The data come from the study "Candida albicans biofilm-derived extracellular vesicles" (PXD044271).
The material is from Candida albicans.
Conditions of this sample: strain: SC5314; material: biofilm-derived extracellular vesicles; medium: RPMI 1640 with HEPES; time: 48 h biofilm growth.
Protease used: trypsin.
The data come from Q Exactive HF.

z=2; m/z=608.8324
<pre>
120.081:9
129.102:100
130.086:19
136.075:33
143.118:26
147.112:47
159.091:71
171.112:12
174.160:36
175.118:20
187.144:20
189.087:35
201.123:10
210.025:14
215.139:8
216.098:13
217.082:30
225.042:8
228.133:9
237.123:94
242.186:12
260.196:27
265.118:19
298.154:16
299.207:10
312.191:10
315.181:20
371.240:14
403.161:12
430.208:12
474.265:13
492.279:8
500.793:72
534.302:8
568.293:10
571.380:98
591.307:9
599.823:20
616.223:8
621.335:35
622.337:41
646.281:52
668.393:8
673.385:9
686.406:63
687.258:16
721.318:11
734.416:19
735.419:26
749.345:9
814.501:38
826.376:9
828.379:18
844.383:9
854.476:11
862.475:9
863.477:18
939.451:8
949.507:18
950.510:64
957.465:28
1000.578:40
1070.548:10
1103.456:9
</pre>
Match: SEWKDPTLLK
Confidence: 99%
PTMs: none; Calculated monoisotopic mass: 1215.6499 Da; Mass error: +0.3 ppm; Backbone bonds with an ion: 7 of 9; From protein: Ty3 transposon capsid-like protein domain-containing protein (CAALFM_C100270WA, A0A1D8PC75); Location: 160-169; Neutral mass: 1215.650 Da; Stretches of unproven order: S1-E2, P6-T7
Fragment ions: 129.102 is y1-18, 130.086 is y1-17, 147.112 is y1, 159.091 is immonium W, 187.144 is internal-TL-28, 189.087 is a2, 215.139 is internal-TL, 217.082 is b2, 242.186 is y2-18, 260.196 is y2, 312.191 is internal-PTL, 315.181 is internal-WK, 403.161 is b3, 430.208 is internal-WKD, 492.279 is y8-17^2, 500.793 is y8^2, 571.380 is y5, 599.823 is precursor-18^2, 646.281 is b5, 668.393 is y6-18, 686.406 is y6, 814.501 is y7, 826.376 is b7-18, 844.383 is b7, 939.451 is b8-18, 957.465 is b8, 1000.578 is y8, 1070.548 is b9